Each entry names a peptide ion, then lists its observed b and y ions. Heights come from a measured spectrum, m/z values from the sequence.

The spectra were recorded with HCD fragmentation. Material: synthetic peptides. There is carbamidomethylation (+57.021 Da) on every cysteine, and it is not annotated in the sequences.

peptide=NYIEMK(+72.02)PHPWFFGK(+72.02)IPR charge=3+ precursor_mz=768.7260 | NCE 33
175.119	4	y1
272.172	10	y2
278.114	28	b2
385.256	3	y3
391.198	16	b3
520.240	2	b4
585.372	1	y4
610.335	6	y9++
642.393	8	y5
678.864	7	y10++
727.391	16	y11++
789.462	10	y6
827.449	5	y12++
892.969	7	y13++
936.530	12	y7
957.490	18	y14++
1014.032	17	y15++
1095.564	2	y16++
1122.609	10	y8
1219.662	100	y9
1356.721	8	y10
1453.774	37	y11

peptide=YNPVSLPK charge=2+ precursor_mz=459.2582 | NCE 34
147.113	39	y1
244.166	100	y2
278.114	26	b2
320.705	34	y6++
357.250	11	y3
444.282	32	y4
543.350	14	y5
640.403	94	y6
754.446	5	y7

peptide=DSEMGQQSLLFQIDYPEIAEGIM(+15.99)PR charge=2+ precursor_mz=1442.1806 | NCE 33
175.119	51	y1
272.172	59	y2
332.109	34	b3
419.207	34	y3
520.171	29	b5
589.313	35	y5
648.229	24	b6
776.288	20	b7
789.392	39	y7
863.320	21	b8
1128.572	100	y10
1291.635	42	y11
1406.662	56	y12
1519.746	31	y13
1647.805	20	y14

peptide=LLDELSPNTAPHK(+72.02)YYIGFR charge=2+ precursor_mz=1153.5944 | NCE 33
175.119	14	y1
227.175	22	b2
342.202	19	b3
379.209	12	y3
471.245	12	b4
492.293	8	y4
626.827	12	y9++
655.356	10	y5
818.418	53	y13++
818.420	53	y6
861.934	8	y14++
918.476	5	y15++
1018.536	11	y7
1040.510	13	y17++
1252.647	100	y9
1323.684	16	y10
1424.732	12	y11
1538.775	8	y12
1635.828	60	y13
1722.860	22	y14

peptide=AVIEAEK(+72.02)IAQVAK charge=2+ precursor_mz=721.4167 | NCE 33
147.113	28	y1
171.113	68	b2
218.150	34	y2
284.197	30	b3
317.218	25	y3
413.239	16	b4
415.261	5	y7++
445.277	29	y4
484.277	8	b5
499.282	3	b9++
515.301	5	y9++
516.314	78	y5
613.319	5	b6
629.398	47	y6
813.435	15	b7
829.514	41	y7
926.519	6	b8
958.557	60	y8
997.556	3	b9
1029.594	100	y9
1158.636	82	y10
1271.721	32	y11

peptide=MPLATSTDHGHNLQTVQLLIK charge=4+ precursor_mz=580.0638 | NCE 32
147.113	93	y1
187.144	1	y3++
229.101	47	b2
243.686	1	y4++
260.197	67	y2
307.715	3	y5++
342.185	48	b3
357.250	5	y6++
373.281	33	y3
413.222	16	b4
421.524	21	b12+++
455.273	5	y12+++
459.219	13	b13+++
471.803	1	y8++
477.721	2	b9++
486.365	37	y4
500.960	1	y13+++
501.905	6	b14+++
506.232	4	b10++
514.269	8	b5
535.588	3	b15+++
539.302	1	y14+++
574.761	32	b11++
585.366	1	y10++
601.301	4	b6
601.995	4	y16+++
611.297	2	b17+++
614.424	95	y5
631.783	51	b12++
635.678	19	y17+++
653.896	6	y11++
659.357	14	y18+++
682.406	2	y12++
688.325	39	b13++
697.052	3	y19+++
713.492	57	y6
724.381	11	b20+++
729.402	36	y20+++
750.936	23	y13++
752.354	11	b14++
808.449	7	y14++
814.540	100	y7
817.376	9	b8
852.412	12	b16++
902.489	22	y16++
916.441	11	b17++
942.598	59	y8
953.013	43	y17++
954.435	1	b9
988.532	53	y18++
1011.456	4	b10
1045.074	21	y19++
1055.682	3	y9
1169.725	4	y10
1306.784	1	y11
1363.806	4	y12
1500.865	1	y13

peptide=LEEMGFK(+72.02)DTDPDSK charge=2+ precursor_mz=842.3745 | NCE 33
147.113	15	y1
234.145	42	y2
243.134	66	b2
349.172	7	y3
372.177	38	b3
446.225	100	y4
561.251	10	y5
562.252	6	b9++
662.299	15	y6
777.326	33	y7
977.442	18	y8
1124.511	8	y9
1181.532	22	y10
1312.573	4	y11